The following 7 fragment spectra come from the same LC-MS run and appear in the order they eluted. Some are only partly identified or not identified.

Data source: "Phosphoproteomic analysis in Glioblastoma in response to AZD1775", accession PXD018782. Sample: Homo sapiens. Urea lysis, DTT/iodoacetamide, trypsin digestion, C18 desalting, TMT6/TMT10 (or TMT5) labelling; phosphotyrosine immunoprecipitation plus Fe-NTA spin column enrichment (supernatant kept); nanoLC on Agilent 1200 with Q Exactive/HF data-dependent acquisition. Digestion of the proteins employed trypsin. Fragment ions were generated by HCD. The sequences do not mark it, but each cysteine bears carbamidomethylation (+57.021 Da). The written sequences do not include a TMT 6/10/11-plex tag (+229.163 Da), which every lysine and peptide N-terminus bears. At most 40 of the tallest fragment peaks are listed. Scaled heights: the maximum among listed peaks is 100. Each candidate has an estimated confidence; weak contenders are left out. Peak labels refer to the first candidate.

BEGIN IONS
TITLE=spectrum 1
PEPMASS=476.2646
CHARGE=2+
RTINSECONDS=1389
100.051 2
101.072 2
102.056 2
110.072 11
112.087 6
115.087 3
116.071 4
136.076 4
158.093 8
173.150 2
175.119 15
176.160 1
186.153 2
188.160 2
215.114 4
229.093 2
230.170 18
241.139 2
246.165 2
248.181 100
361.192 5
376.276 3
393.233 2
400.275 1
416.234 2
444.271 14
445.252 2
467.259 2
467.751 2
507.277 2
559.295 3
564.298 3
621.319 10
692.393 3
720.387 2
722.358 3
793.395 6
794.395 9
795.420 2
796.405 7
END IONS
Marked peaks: 175.12 is y1, 445.25 is y5, 559.30 is y6, 393.23 is b1, 507.28 is b2, 564.30 is b3, 621.32 is b4, 720.39 is b5, 158.09 is y1-17, 215.11 is y2-17, 692.39 is a5, 467.26 is precursor-18^2, 467.75 is precursor-17^2, 229.09 is NGG internal, 112.09 is imm R-17, 136.08 is imm Y, 230.17 is cleaved tag
Hits:
1. YNGGVGR	99%

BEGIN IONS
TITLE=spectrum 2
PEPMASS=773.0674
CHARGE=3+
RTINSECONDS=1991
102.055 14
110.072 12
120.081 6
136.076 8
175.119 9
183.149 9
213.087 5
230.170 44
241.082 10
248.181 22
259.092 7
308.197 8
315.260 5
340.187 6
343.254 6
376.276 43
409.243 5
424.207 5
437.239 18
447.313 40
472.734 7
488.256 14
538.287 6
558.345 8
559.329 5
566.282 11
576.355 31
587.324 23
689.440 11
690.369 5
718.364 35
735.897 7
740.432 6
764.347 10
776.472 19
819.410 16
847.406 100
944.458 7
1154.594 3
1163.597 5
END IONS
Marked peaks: 376.28 is y1, 447.31 is y2, 576.36 is y3, 689.44 is y4, 776.47 is y5, 1163.60 is y8, 735.90 is y11^2, 488.26 is b2, 587.32 is b3, 718.36 is b4, 847.41 is b5, 944.46 is b6, 1154.59 is b8, 558.35 is y3-18, 559.33 is a3, 690.37 is a4, 819.41 is a5, 241.08 is EE-18 internal, 259.09 is EE internal, 308.20 is PPL internal, 340.19 is PLE internal, 437.24 is EPPL internal, 566.28 is PPLEE internal, 102.06 is imm E, 230.17 is cleaved tag
Hits:
1. EEVMEPPLEEESLEAK	99%

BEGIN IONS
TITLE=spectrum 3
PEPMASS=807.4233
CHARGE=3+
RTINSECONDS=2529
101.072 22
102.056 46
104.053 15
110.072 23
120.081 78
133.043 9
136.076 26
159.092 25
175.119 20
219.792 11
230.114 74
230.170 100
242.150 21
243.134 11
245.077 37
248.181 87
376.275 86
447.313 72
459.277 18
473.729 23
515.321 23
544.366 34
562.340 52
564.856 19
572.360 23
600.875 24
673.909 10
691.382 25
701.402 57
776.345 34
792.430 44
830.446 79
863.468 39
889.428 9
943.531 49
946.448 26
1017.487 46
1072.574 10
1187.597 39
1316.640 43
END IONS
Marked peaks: 376.28 is y1, 447.31 is y2, 562.34 is y3, 691.38 is y4, 792.43 is y5, 863.47 is y6, 459.28 is b2, 572.36 is b3, 701.40 is b4, 830.45 is b5, 943.53 is b6, 1072.57 is b7, 1187.60 is b8, 1316.64 is b9, 544.37 is a3, 242.15 is QL internal, 243.13 is LE internal, 245.08 is ED internal, 101.07 is imm Q, 102.06 is imm E, 230.17 is cleaved tag
Hits:
1. TQLEELEDELQATEDAK	99%

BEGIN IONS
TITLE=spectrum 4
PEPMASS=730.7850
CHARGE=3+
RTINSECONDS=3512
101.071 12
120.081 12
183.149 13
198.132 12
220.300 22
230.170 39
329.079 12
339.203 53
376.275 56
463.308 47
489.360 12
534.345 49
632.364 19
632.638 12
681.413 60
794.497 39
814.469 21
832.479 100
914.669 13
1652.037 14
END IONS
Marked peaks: 376.28 is y1, 463.31 is y2, 534.35 is y3, 681.41 is y4, 794.50 is y5, 632.36 is b4, 832.48 is b6, 814.47 is b6-18, 339.20 is PLQ internal, 101.07 is imm Q, 120.08 is imm F, 230.17 is cleaved tag
Hits:
1. GMTLVTPLQLLLFASK	90%

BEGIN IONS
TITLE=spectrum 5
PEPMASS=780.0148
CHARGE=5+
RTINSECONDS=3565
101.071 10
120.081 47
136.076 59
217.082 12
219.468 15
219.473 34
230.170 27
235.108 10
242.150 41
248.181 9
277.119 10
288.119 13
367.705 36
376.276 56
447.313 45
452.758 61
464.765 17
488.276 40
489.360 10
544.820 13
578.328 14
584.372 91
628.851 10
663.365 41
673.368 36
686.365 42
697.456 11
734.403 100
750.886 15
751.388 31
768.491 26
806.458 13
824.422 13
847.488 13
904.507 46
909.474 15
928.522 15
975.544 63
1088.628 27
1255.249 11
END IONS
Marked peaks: 376.28 is y1, 447.31 is y2, 584.37 is y3, 697.46 is y4, 768.49 is y5, 928.52 is y6, 464.77 is y6^2, 578.33 is y8^2, 628.85 is y9^2, 686.37 is y10^2, 750.89 is y11^2, 824.42 is y12^2, 909.47 is y14^2, 663.37 is b4, 734.40 is b5, 847.49 is b6, 904.51 is b7, 975.54 is b8, 1088.63 is b9, 217.08 is SE internal, 235.11 is AY internal, 242.15 is LQ internal, 277.12 is FE internal, 288.12 is EAS internal, 101.07 is imm Q, 120.08 is imm F, 136.08 is imm Y, 230.17 is cleaved tag
Hits:
1. FQSAAIGALQEASEAYLVGLFEDTNLCAIHAK	99%

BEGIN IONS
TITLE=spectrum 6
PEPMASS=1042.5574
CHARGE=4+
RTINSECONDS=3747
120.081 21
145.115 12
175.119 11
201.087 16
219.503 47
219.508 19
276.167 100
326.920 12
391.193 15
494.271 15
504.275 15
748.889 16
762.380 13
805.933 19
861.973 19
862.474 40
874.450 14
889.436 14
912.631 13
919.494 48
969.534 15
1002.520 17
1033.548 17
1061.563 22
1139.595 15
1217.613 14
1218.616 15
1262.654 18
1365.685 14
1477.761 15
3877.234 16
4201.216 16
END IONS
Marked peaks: 175.12 is y1, 276.17 is y2, 391.19 is y3, 504.28 is y4, 889.44 is y8, 1002.52 is y9, 1217.61 is y11, 1477.76 is y13, 874.45 is b6, 1262.65 is b9, 748.89 is b11^2, 861.97 is b13^2, 1061.56 is b17^2, 1139.60 is b19^2, 201.09 is EA internal, 120.08 is imm F, 1218.62 is y11+i
Hits:
1. FEAPEALFQPHLINVEGVGVAELLFNTIQAADIDTR	90%

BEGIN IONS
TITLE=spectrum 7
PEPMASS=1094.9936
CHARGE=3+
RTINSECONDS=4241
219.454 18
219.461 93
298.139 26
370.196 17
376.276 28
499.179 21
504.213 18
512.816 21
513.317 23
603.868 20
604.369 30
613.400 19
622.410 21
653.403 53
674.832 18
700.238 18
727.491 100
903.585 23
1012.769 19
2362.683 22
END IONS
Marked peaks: 376.28 is y1, 622.41 is y3, 903.59 is y6, 603.87 is y9^2, 727.49 is b5, 298.14 is PAE internal, 604.37 is y9^2+i
Hits:
1. VVLSVPAEVTVILLDIEGTTTPIAFVK	60%